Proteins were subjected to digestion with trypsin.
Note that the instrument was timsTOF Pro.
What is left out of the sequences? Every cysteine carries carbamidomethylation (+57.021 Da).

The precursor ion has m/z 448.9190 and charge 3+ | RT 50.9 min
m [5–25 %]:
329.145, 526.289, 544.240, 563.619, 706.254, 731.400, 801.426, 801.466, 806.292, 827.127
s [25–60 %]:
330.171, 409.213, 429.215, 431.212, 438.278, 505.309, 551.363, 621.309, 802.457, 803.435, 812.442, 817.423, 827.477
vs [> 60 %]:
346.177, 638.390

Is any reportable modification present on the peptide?
No, there is none to report.

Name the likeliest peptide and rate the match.
TIDTIYSIYKK
Posterior probability: 99%
Close rivals: -

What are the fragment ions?
| m/z | ion |
|---|---|
| 330.17 | b3+ |
| 431.21 | b4+ |
| 438.28 | y3+ |
| 526.29 | b5-H2O+ |
| 551.36 | y4+ |
| 638.39 | y5+ |
| 801.47 | y6+ |

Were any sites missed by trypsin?
1 skipped, after K10.